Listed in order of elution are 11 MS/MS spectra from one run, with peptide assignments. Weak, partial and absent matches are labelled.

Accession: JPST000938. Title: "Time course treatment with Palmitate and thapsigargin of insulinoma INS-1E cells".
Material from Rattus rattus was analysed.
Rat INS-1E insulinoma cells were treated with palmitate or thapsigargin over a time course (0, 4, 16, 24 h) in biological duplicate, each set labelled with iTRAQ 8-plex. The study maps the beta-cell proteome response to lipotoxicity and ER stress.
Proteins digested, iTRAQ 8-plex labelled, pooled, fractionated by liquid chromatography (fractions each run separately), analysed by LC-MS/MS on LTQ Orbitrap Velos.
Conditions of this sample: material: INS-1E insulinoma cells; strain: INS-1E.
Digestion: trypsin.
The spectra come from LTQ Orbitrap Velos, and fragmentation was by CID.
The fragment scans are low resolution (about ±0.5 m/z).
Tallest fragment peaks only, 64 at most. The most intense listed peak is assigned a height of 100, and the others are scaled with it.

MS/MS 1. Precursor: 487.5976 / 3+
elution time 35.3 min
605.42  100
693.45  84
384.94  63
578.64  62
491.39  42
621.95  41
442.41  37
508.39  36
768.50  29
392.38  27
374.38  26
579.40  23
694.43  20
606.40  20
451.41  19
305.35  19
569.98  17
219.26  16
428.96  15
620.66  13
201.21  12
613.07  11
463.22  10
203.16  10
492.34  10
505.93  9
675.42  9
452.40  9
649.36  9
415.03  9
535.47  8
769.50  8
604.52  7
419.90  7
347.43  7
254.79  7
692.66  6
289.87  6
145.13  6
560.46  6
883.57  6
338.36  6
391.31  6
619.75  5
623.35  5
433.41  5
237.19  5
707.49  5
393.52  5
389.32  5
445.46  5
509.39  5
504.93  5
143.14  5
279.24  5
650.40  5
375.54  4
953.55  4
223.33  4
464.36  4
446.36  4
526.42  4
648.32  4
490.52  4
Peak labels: no assignments
Shortlist: unknown

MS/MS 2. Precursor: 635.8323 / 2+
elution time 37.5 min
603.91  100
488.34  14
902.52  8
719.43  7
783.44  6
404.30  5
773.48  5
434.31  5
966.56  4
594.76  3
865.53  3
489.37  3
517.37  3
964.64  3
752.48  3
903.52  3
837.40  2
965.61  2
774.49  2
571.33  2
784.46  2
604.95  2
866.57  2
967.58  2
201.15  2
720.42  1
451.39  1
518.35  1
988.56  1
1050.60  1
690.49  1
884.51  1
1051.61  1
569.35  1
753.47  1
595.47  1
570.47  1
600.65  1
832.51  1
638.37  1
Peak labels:
y4+	488.34
y7+	837.40
b1+	434.31
b4+	783.44
y4+ iso1	489.37
b4+ iso1	784.46
Shortlist:
1) (itraq8)-EM(ox)SDILSR (35%)

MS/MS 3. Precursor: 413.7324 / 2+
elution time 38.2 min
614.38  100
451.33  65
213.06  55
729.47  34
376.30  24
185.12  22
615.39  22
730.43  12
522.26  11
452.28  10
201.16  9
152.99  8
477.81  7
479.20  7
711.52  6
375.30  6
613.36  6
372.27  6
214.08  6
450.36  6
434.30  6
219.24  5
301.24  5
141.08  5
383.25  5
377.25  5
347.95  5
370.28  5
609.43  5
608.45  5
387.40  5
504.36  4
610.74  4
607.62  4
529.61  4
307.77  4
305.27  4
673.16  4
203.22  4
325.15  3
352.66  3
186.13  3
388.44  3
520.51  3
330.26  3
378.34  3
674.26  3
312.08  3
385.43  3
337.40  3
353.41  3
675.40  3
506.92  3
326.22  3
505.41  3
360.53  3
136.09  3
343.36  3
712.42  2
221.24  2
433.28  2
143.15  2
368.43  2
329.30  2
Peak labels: no assignments
Shortlist: none found

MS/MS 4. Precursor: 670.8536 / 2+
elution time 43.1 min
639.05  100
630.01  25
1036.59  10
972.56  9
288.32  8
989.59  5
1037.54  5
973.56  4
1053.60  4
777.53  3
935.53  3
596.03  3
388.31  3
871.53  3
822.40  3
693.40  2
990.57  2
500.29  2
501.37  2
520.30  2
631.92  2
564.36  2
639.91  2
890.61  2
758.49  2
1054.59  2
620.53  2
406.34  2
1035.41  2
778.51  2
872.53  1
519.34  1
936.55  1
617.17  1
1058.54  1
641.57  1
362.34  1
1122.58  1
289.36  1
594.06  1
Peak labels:
y2+	288.32
y5+	693.40
y6+	822.40
y7+	935.53
b4+	777.53
b6+	1053.60
b6-NH3+	1036.59
b4+ iso1	778.51
y7+ iso1	936.55
b6-NH3+ iso1	1037.54
b6+ iso1	1054.59
Shortlist:
1) (itraq8)-TLEEM(ox)ELR (85%)
Theoretical neutral mass: 1339.6960 Da

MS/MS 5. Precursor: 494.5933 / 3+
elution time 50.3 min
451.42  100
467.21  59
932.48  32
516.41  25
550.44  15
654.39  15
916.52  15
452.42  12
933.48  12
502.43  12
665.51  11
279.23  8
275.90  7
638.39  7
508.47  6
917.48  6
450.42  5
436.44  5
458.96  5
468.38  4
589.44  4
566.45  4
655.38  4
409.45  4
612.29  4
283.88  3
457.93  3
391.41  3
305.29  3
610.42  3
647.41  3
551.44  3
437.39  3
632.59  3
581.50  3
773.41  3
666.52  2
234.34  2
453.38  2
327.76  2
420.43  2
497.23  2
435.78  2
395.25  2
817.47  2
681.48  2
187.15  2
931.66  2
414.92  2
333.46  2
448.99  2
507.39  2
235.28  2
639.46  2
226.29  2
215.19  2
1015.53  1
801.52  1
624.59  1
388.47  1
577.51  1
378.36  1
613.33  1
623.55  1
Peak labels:
y1+	451.42
y2+	566.45
y2++	283.88
y3+	681.48
b3+	654.39
b4+	801.52
b5+	916.52
b5++	458.96
b6++	516.41
y1+ iso1	452.42
b3+ iso1	655.38
b5+ iso1	917.48
Shortlist:
1) (itraq8)-YEGFDDK(itraq8) (50%)

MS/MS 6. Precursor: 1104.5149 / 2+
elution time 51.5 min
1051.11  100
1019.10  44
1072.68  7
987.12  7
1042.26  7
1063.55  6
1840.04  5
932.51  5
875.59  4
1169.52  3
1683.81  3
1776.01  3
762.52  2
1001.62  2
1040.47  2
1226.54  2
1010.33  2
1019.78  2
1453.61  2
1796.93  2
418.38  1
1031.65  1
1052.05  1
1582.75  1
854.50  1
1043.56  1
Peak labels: no assignments
Shortlist: no peptide assigned

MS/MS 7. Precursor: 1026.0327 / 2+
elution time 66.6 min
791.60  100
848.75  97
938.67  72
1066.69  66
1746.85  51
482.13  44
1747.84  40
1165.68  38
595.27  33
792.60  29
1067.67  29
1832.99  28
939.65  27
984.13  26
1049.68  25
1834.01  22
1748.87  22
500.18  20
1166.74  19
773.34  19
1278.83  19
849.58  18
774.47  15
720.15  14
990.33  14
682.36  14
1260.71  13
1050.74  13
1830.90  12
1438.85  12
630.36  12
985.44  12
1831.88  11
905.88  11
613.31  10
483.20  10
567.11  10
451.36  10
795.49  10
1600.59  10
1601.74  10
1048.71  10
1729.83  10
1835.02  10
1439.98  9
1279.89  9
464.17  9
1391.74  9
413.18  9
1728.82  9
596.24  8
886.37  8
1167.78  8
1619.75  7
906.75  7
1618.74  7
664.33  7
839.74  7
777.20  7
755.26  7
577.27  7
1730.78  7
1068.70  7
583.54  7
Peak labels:
y1+	451.36
y4+	791.60
y5+	938.67
y7+	1165.68
y8+	1278.83
y9+	1391.74
b8+	773.34
b9+	886.37
b12+	1260.71
b8-H2O+	755.26
y4+ iso1	792.60
y5+ iso1	939.65
y7+ iso1	1166.74
y8+ iso1	1279.89
Shortlist:
1) (ac)-MTGGSPSILARM(ox)DQPK(itraq8) (50%)

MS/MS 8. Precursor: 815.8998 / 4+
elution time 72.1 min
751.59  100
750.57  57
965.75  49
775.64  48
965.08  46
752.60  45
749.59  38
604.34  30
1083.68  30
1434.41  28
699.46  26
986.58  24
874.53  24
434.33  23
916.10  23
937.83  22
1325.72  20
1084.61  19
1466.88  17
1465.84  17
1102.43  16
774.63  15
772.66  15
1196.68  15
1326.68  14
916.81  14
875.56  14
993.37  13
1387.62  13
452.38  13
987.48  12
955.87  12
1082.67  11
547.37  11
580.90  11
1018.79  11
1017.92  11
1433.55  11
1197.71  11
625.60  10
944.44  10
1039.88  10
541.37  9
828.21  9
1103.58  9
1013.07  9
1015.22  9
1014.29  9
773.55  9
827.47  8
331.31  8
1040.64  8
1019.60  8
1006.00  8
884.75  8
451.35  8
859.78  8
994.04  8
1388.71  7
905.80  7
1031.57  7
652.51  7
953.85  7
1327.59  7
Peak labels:
y2+	331.31
y15++	859.78
y16++	937.83
b1+	452.38
b4+	874.53
b6+	1102.43
b9+	1387.62
b10++	772.66
b14++	955.87
b15++	1006.00
b23++	1465.84
y16+++ or y10++	625.60
b4+ iso1	875.56
b9+ iso1	1388.71
Shortlist:
1) (itraq8)-FC(cam)FDVEAVDRPGVITM(ox)QALSEEDRR (70%)

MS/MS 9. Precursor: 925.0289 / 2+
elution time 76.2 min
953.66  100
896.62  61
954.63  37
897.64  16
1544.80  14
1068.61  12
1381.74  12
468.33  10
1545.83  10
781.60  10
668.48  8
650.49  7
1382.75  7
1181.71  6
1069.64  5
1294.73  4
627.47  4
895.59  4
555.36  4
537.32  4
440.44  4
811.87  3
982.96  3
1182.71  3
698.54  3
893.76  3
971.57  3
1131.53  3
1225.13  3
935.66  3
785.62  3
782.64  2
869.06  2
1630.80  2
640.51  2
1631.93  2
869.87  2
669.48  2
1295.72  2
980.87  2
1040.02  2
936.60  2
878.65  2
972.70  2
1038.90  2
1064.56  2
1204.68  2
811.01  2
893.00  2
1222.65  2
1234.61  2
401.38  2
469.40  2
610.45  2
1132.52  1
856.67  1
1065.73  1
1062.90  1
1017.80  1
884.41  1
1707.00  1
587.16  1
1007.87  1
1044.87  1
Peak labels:
y3+	401.38
y5+	627.47
y6+	698.54
y7+	785.62
y9+	953.66
y10+	1068.61
y11+	1181.71
y12+	1294.73
y13+	1381.74
b1+	468.33
b2+	555.36
b3+	668.48
b4+	781.60
b5+	896.62
y9-H2O+	935.66
b2-H2O+	537.32
b3-H2O+	650.49
b9-H2O+	1204.68
b12-NH3+	1544.80
a1+	440.44
a3+	640.51
b1+ iso1	469.40
b3+ iso1	669.48
b4+ iso1	782.64
b5+ iso1	897.64
y9+ iso1	954.63
y10+ iso1	1069.64
y11+ iso1	1182.71
y12+ iso1	1295.72
y13+ iso1	1382.75
b12-NH3+ iso1	1545.83
Shortlist:
1) (itraq8)-YSLIDPASAPELLR (90%)
Theoretical neutral mass: 1848.0300 Da; Source protein: CAP-Gly domain-containing linker protein 2 (Clip2, O55156)

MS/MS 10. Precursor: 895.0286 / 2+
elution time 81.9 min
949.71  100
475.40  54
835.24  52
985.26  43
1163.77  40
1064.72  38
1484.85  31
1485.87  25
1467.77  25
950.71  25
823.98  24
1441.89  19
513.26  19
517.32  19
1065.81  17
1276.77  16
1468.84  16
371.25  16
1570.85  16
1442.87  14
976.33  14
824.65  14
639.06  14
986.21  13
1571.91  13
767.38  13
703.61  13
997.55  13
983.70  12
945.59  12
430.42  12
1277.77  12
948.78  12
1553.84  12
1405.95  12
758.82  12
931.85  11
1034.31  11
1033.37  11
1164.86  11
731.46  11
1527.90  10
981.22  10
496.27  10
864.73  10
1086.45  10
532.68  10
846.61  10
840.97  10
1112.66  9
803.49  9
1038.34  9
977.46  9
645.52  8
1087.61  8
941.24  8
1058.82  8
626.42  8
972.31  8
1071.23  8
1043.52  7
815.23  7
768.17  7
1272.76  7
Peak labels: no assignments
Shortlist: unknown

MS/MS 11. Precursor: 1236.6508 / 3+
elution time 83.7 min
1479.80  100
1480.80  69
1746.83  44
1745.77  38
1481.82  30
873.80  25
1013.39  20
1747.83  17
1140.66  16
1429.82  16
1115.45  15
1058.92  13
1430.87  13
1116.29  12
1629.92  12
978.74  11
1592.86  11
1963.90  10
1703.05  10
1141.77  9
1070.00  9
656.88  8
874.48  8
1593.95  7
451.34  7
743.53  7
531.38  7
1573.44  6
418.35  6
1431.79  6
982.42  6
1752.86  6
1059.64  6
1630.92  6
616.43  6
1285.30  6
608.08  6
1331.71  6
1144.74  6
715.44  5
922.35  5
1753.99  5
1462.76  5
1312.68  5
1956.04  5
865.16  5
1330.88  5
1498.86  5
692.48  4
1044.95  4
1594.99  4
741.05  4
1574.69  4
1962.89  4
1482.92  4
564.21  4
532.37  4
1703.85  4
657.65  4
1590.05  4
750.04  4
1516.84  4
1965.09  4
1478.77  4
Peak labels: no assignments
Shortlist: unassigned